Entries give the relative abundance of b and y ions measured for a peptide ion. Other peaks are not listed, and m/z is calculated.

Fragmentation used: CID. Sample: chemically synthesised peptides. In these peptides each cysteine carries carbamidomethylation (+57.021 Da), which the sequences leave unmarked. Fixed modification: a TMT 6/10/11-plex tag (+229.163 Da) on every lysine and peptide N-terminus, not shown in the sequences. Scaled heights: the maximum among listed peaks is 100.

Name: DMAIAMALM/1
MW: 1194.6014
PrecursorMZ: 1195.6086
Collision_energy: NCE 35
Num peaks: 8
345.197 2 b1
476.238 7 b2
547.275 18 b3
660.359 28 b4
731.396 42 b5
862.436 52 b6
933.474 100 b7
1046.558 80 b8

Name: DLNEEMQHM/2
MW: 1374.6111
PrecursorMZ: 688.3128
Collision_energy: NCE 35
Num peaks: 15
287.117 22 y2
345.197 7 b1
415.176 4 y3
458.281 3 b2
546.216 6 y4
572.324 6 b3
613.787 37 b8^2
675.259 6 y5
701.367 14 b4
804.302 2 y6
830.409 44 b5
918.344 1 y7
961.450 31 b6
1031.428 4 y8
1089.508 100 b7

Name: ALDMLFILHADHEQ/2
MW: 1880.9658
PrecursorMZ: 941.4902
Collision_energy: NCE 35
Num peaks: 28
301.207 2 b1
413.178 12 y3
414.291 5 b2
528.205 9 y4
529.318 30 b3
599.242 10 y5
642.373 7 b9^2
660.359 9 b4
677.891 7 b10^2
735.405 25 b11^2
736.301 24 y6
773.443 21 b5
791.390 4 y13^2
803.934 40 b12^2
849.385 16 y7
868.456 100 b13^2
920.511 28 b6
962.469 6 y8
1033.595 36 b7
1109.537 8 y9
1146.679 37 b8
1222.621 4 y10
1283.738 13 b9
1353.662 19 y11
1354.775 21 b10
1468.689 3 y12
1469.802 21 b11
1581.773 2 y13

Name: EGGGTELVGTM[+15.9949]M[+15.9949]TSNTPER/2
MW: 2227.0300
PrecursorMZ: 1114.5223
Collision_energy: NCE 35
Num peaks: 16
359.213 9 b1
401.214 9 y3
631.325 9 b5
703.337 18 y6
760.367 45 b6
873.452 64 b7
972.520 100 b8
1029.541 18 b9
1098.455 18 y9
1130.589 9 b10
1256.525 55 y11
1355.593 18 y12
1468.677 27 y13
1726.782 9 b15
1827.830 9 b16
1869.832 9 y18

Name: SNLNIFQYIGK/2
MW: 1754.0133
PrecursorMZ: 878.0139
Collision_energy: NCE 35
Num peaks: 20
317.202 6 b1
376.276 17 y1
431.245 22 b2
433.297 67 y2
544.329 23 b3
546.381 42 y3
658.372 88 b4
709.445 60 y4
771.456 75 b5
837.503 33 y5
918.525 38 b6
984.572 100 y6
1046.583 57 b7
1097.656 28 y7
1209.646 45 b8
1211.699 39 y8
1322.731 39 b9
1324.783 12 y9
1379.752 10 b10
1438.826 11 y10